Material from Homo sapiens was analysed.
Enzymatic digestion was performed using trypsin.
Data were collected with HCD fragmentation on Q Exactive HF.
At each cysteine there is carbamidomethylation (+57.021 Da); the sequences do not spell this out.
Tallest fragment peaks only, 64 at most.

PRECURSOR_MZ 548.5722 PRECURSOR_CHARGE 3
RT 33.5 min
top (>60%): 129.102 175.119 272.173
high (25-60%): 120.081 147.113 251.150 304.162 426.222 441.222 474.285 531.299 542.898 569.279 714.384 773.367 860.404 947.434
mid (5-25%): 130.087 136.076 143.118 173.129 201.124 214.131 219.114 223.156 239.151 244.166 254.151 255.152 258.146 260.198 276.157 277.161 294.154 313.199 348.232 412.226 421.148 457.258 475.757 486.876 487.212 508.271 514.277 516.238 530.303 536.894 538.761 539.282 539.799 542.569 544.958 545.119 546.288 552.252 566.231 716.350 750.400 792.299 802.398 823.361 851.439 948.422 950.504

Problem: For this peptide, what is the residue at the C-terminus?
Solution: Arginine, written R.

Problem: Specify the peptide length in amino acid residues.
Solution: Residues: 14.

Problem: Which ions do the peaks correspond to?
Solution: 120.08 [F immonium], 175.12 [y1], 304.16 [y2], 421.15 [b4-NH3], 441.22 [y3], 486.88 [y12+++], 487.21 [y12+++ isotope], 542.57 [prec-H2O+++], 542.90 [prec-NH3+++], 552.25 [y4-NH3], 566.23 [b5], 569.28 [y4], 716.35 [y5], 773.37 [y6], 860.40 [y7], 947.43 [y8]

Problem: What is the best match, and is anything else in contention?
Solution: {"QGHDQMSSGFQHER": "very high"}